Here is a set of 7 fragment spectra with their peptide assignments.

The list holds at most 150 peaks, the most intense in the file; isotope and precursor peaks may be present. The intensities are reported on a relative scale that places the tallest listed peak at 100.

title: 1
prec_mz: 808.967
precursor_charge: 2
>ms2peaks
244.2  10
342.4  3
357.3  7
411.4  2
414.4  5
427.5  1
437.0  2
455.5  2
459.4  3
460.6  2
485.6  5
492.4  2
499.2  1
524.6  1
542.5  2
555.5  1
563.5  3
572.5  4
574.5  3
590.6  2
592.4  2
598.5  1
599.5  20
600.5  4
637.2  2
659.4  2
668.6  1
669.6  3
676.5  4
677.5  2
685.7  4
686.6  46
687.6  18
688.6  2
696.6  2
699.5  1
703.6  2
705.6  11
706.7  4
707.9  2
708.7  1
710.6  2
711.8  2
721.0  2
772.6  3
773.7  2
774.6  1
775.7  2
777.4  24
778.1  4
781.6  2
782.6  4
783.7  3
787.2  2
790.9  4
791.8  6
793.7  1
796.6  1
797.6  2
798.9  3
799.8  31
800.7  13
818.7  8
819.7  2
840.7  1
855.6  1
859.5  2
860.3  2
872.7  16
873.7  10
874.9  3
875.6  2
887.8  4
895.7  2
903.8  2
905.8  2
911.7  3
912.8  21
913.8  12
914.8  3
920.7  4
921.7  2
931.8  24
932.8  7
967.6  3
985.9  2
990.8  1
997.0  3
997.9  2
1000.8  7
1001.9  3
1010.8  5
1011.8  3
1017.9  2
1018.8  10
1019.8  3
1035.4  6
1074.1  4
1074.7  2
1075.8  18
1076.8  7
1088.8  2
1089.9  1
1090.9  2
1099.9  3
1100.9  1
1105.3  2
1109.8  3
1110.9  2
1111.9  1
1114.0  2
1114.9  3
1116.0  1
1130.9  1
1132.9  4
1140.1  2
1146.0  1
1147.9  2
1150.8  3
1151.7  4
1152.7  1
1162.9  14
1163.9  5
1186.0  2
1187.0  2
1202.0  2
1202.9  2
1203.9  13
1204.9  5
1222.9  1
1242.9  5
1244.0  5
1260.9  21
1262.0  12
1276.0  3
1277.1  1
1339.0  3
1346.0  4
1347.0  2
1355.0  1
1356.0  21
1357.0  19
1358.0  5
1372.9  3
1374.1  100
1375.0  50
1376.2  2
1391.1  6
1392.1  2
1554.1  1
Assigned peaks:
y2 +PK	244.2
y4 +GL	414.4
y5 +A	485.6
y6 +N	599.5
y7 +S	686.6
y8 +L	799.8
y9 +L	912.8
y10 +Y	1075.8
y11 +S	1162.9
y12 +L	1276.0
y13 +D	1391.1
b3 +LLD	342.4
b6 +LSY	705.6
b7 +L	818.7
b8 +L	931.8
b9 +S	1018.8
b10 +N	1132.9
b11 +A	1203.9
b12 +G	1260.9
b13 +L	1374.1
y7-NH3	669.6
y8-NH3	782.6
b9-H2O	1000.8
b10-H2O	1114.9
b12-H2O	1242.9
b13-H2O	1356.0
a13	1346.0
y6 13C	600.5
b6 13C	706.7
y8-NH3 13C	783.7
b7 13C	819.7
b8 13C	932.8
b9-H2O 13C	1001.9
b9 13C	1019.8
y10 13C	1076.8
b10-H2O 13C	1116.0
y11 13C	1163.9
b11 13C	1204.9
b12 13C	1262.0
y12 13C	1277.1
b13-H2O 13C	1357.0
b13 13C	1375.0
y13 13C	1392.1
Leading candidate: LLDLSYLLSNAGLPK, probability 99%
Elemental formula: C75H125N17O22
Explained intensity: 63%
Precursor neutral mass: 1615.919 Da

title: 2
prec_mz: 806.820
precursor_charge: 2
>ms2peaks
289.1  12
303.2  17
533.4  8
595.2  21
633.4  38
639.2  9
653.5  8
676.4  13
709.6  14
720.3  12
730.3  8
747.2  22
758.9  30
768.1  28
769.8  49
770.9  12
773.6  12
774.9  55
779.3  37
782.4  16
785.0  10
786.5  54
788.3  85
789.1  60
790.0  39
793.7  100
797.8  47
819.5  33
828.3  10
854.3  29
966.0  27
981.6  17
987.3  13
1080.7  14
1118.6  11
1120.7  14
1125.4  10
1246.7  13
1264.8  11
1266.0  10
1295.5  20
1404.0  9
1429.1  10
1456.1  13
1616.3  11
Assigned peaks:
y3 +GAR	303.2
y9	819.5
y12 +SSS	1080.7
y14 +PS	1264.8
y15 2+ +S	676.4
b6	533.4
y14-H2O	1246.7
precursor-H2O 2+	797.8
Leading candidate: SSSSPSSSSGDGDGDGAR, probability 90%
Elemental formula: C58H93N21O33
Explained intensity: 14%
Precursor neutral mass: 1611.625 Da

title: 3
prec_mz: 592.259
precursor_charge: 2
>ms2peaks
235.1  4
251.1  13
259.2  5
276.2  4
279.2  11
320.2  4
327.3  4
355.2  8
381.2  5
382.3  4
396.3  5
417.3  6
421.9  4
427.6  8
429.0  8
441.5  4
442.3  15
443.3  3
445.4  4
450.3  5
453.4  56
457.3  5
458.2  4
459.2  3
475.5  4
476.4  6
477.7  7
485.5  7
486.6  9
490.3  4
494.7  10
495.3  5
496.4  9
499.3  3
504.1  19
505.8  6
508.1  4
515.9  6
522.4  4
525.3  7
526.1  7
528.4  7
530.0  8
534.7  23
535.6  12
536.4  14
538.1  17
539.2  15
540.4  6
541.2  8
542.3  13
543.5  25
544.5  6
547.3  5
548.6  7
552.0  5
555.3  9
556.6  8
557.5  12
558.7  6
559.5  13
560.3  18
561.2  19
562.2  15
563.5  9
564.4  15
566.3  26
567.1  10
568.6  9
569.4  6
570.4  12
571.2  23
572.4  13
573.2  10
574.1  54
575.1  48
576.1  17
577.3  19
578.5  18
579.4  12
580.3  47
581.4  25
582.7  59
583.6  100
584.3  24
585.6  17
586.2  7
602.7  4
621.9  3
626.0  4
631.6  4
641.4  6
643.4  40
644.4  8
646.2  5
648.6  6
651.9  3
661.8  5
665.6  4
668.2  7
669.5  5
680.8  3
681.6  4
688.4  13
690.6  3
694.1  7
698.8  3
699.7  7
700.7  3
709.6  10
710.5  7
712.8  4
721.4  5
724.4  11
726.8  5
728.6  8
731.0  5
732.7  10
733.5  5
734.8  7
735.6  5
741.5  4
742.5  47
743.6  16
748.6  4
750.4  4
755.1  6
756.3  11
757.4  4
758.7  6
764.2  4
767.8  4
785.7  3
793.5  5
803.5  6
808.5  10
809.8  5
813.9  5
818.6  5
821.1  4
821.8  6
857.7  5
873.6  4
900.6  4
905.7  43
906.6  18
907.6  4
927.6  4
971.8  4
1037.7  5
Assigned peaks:
y4	496.4
y5 +M[Oxidation]	643.4
y6 +V	742.5
y7 +Y	905.7
y7 2+	453.4
b2 +DY	279.2
b3 +Y	442.3
b5 +VM[Oxidation]	688.4
b6 +D	803.5
b7 +P	900.6
a2	251.1
precursor-H2O 2+	583.6
b3 13C	443.3
y5 13C	644.4
y6 13C	743.6
y7 13C	906.6
Leading candidate: DYYVM[Oxidation]DPHK, probability 99%
Elemental formula: C53H74N12O17S
Explained intensity: 24%
Precursor neutral mass: 1182.503 Da

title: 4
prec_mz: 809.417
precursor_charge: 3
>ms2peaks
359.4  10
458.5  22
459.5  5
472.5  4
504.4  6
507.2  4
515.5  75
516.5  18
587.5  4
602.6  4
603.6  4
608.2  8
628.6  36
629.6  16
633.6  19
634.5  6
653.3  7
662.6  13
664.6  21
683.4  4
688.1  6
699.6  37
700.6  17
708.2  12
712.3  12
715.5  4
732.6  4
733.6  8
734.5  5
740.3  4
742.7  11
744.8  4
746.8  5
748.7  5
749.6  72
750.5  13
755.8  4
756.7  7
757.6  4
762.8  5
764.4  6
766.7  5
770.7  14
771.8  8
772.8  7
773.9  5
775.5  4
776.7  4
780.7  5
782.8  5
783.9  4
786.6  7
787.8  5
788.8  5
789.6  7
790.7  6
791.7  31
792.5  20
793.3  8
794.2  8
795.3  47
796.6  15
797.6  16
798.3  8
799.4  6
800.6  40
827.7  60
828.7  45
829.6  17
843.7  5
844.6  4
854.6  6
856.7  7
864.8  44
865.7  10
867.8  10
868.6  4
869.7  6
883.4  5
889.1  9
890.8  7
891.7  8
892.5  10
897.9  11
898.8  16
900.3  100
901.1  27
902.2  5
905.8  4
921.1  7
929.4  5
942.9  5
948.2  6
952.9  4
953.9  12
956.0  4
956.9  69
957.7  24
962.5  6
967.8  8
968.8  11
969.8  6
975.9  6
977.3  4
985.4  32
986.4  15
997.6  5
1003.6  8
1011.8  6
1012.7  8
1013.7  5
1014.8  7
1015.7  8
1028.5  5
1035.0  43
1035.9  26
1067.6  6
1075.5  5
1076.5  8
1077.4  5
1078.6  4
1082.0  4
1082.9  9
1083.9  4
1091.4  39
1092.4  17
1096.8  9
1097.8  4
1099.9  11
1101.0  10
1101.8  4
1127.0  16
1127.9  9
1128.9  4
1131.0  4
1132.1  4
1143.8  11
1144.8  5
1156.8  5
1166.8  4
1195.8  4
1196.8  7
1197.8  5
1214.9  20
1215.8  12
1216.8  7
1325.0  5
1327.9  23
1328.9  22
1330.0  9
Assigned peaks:
y3 +LAR	359.4
y4 +V	458.5
y5 +G	515.5
y6 +I	628.6
y7 +A	699.6
y8 +A	770.7
y9 +G	827.7
y10 +A	898.8
y11 +N	1012.7
y18 2+	897.9
b4	504.4
b6 +EY	796.6
b9 +AM[Oxidation]E	1143.8
b11 +AI	1327.9
b11 2+	664.6
b12 2+ +S	708.2
b14 2+ +NA	800.6
b16 2+ +GA	864.8
b17 2+ +A	900.3
b18 2+ +I	956.9
b19 2+ +G	985.4
b21 2+ +VL	1091.4
b22 2+ +A	1127.0
b8-NH3	997.6
b14-H2O 2+	791.7
b5 or y14-H2O 2+	633.6
y4 13C	459.5
y5 13C	516.5
y6 13C	629.6
y7 13C	700.6
y8 13C	771.8
y11 13C	1013.7
b9 13C	1144.8
b11 13C	1328.9
Leading candidate: LYQVEYAM[Oxidation]EAISNAGAAIGVLAR, probability 99%
Elemental formula: C107H172N28O34S
Explained intensity: 46%
Precursor neutral mass: 2425.229 Da

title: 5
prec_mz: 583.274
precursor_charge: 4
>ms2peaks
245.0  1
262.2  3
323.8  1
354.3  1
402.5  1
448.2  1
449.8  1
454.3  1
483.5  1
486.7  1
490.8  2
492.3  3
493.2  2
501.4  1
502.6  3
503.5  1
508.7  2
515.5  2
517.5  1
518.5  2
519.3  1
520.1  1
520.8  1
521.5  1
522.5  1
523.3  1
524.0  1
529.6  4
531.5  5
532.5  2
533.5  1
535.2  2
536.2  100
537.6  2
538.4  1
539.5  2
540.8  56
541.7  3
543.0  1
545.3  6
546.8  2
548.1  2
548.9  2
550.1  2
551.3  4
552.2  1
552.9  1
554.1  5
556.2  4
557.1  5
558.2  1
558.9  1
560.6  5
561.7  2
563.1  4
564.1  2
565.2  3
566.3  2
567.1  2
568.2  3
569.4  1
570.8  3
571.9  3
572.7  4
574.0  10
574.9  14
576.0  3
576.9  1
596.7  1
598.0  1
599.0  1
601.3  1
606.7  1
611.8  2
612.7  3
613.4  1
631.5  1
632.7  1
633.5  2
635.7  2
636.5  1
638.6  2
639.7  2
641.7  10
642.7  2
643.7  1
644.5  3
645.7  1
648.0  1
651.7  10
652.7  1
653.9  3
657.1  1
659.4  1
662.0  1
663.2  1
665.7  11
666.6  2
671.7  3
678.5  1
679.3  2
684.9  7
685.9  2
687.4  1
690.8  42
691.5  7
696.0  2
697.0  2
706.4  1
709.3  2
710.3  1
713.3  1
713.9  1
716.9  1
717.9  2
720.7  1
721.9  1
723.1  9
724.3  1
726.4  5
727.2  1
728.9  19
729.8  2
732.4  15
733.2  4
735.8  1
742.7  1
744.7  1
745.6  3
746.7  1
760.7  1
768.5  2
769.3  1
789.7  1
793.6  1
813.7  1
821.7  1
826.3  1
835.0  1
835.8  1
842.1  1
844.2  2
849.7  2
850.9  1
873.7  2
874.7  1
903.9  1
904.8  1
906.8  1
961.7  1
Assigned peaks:
y10 2+	651.7
y16 3+	641.7
y17 3+ +F	690.8
b2 +FN	262.2
b11 2+	665.7
Leading candidate: FNFSHGSHDYHQQTLENLR, probability 99%
Elemental formula: C102H144N32O32
Explained intensity: 14%
Precursor neutral mass: 2329.067 Da

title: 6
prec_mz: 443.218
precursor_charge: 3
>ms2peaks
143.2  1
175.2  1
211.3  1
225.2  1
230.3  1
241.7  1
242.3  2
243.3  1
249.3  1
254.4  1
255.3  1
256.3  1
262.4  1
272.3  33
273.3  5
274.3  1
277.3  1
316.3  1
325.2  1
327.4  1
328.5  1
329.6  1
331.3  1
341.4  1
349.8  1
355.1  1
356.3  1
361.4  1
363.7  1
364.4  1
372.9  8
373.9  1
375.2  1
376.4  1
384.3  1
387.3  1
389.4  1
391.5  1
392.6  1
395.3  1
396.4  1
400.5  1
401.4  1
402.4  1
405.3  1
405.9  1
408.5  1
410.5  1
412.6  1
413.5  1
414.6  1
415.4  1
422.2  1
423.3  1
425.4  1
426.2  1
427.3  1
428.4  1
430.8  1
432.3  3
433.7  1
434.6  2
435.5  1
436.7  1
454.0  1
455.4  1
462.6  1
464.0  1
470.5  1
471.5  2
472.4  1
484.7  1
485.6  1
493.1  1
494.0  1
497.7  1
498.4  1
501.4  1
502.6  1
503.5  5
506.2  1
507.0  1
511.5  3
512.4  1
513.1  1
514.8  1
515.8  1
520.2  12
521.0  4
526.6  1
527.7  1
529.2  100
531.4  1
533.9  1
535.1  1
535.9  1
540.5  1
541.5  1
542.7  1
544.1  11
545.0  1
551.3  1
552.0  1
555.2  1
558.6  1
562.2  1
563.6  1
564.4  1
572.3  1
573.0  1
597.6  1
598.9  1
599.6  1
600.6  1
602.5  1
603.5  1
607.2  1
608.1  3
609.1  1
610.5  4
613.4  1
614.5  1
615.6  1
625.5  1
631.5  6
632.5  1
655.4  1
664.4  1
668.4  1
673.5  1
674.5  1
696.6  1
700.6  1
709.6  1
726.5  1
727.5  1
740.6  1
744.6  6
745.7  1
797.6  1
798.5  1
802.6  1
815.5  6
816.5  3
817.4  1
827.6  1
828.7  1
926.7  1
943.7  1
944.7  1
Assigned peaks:
y2 +PR	272.3
y9 2+	544.1
y10 2+ +Q	608.1
b2 +LQ	242.3
b9 2+	529.2
Leading candidate: LQFHEATNDPR, probability 99%
Elemental formula: C57H86N18O19
Explained intensity: 54%
Precursor neutral mass: 1326.632 Da

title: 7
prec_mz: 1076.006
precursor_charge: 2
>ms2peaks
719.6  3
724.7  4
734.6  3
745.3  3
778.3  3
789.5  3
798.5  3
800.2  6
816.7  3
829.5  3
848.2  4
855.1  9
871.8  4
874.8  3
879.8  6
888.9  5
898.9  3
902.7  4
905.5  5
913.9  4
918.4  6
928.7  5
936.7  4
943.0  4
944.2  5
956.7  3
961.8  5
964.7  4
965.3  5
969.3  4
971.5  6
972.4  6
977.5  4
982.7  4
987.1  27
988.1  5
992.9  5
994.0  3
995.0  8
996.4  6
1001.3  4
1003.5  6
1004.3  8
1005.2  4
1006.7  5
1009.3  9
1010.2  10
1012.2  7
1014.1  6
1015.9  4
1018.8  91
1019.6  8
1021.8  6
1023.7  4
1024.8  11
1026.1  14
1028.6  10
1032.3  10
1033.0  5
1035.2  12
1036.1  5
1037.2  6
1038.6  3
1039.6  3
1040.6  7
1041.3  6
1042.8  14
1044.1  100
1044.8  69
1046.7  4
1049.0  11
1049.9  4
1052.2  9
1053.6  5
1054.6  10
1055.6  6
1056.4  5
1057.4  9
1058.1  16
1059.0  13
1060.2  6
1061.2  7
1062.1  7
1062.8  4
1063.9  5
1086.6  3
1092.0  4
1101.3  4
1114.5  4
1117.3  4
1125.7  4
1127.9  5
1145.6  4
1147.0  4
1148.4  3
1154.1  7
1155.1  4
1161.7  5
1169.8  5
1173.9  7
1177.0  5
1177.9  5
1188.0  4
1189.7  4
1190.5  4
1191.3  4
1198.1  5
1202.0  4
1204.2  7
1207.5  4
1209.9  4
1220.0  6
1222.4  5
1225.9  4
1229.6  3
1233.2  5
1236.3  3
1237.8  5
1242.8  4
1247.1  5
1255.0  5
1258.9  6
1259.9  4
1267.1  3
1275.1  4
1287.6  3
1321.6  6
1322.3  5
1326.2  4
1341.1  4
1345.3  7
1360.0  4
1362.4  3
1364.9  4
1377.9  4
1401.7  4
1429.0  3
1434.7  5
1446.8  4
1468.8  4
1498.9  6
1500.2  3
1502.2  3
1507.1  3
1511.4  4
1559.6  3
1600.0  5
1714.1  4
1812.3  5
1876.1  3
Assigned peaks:
y9	1057.4
y17 2+	1018.8
Leading candidate: DM[Oxidation]RPETFSNFVSATLYEK, probability 90%
Elemental formula: C95H143N23O32S
Explained intensity: 10%
Precursor neutral mass: 2149.997 Da

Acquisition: The sample was taken from Selaginella moellendorffii. Peptides were generated by digestion with trypsin. The mass spectrometer used for acquisition was Orbitrap Fusion Lumos. Fragment m/z values are accurate only to about 0.5.